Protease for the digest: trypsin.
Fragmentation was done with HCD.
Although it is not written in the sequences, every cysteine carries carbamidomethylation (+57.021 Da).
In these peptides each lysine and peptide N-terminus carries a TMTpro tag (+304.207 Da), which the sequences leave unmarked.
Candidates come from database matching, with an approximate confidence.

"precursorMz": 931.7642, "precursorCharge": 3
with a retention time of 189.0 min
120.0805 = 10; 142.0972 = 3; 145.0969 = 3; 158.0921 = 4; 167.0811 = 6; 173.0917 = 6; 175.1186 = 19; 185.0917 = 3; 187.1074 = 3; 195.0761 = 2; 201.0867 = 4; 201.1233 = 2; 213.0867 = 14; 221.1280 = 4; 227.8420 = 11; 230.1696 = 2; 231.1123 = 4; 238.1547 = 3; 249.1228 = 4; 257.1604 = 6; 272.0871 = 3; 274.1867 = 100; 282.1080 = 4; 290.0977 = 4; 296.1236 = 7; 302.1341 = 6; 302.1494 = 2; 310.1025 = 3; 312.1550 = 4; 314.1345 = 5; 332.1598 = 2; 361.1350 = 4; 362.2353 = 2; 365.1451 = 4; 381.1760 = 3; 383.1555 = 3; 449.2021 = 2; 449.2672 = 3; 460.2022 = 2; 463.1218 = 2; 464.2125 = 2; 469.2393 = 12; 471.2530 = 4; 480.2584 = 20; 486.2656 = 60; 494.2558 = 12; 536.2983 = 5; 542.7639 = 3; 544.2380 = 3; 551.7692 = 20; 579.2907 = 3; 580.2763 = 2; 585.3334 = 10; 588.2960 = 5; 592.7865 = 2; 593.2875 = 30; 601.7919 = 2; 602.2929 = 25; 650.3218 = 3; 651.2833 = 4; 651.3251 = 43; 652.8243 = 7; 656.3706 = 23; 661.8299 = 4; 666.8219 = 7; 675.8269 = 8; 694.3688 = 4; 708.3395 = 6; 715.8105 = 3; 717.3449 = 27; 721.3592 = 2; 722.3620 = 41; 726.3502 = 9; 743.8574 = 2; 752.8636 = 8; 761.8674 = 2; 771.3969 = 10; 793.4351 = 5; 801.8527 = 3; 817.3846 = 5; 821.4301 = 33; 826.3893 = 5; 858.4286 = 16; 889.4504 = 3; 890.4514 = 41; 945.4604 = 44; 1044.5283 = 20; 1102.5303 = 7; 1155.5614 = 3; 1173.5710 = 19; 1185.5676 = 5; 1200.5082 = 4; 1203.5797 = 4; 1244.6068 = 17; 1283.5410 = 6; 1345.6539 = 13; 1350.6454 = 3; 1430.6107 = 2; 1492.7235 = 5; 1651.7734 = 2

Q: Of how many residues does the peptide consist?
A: Residues: 24.

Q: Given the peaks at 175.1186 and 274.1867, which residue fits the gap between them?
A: The gap amounts to 99.0681; the matching residue is valine (V) at residue mass 99.0684.

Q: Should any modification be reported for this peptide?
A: Yes, it is modified: phosphorylation on S7.

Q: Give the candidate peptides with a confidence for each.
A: GSSDAVS(+79.97)PDTFTAEVSSDAVPDVR (99%)

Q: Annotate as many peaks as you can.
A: [(120.08, "immonium F"), (145.10, "internal TA-CO"), (158.09, "y1-NH3"), (173.09, "internal TA"), (175.12, "y1"), (185.09, "internal PD-CO"), (187.11, "internal VS"), (201.09, "internal AE"), (213.09, "internal PD"), (221.13, "internal TF-CO"), (231.11, "internal TF-H2O"), (249.12, "internal TF"), (257.16, "y2-NH3"), (272.09, "internal SSD-H2O"), (274.19, "y2"), (290.10, "internal SSD"), (296.12, "internal PDT-H2O"), (302.13, "internal TAE"), (312.16, "internal VPD"), (314.13, "internal PDT"), (361.14, "internal SSDA"), (362.24, "b1"), (449.20, "internal FTAE"), (449.27, "b2"), (469.24, "y4-NH3"), (486.27, "y4"), (536.30, "b3"), (585.33, "y5"), (651.33, "b4"), (656.37, "y6"), (694.37, "a5"), (722.36, "b5"), (771.40, "y7"), (793.44, "a6"), (821.43, "b6"), (858.43, "y8"), (890.45, "b7-H3PO4"), (945.46, "y9"), (1044.53, "y10"), (1102.53, "b9-H3PO4"), (1155.56, "y11-H2O"), (1173.57, "y11"), (1200.51, "b9"), (1203.58, "b10-H3PO4"), (1244.61, "y12"), (1283.54, "b10-H2O"), (1345.65, "y13"), (1350.65, "b11-H3PO4"), (1430.61, "b11-H2O"), (1492.72, "y14"), (1651.77, "b14-H3PO4")]

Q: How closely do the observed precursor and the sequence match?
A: Against the calculated m/z of 931.7644, the error is -0.2 ppm.

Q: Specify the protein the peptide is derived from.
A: Cell division cycle-associated protein 2 (CDCA2, Q69YH5), residues 285 to 308.

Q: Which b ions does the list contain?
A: b1, b2, b3, b4, b5, b6 and b9.

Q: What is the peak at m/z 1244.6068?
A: The identity of the m/z 1244.6068 peak is y12: the last 12 residues (AEVSSDAVPDVR), charge 1+.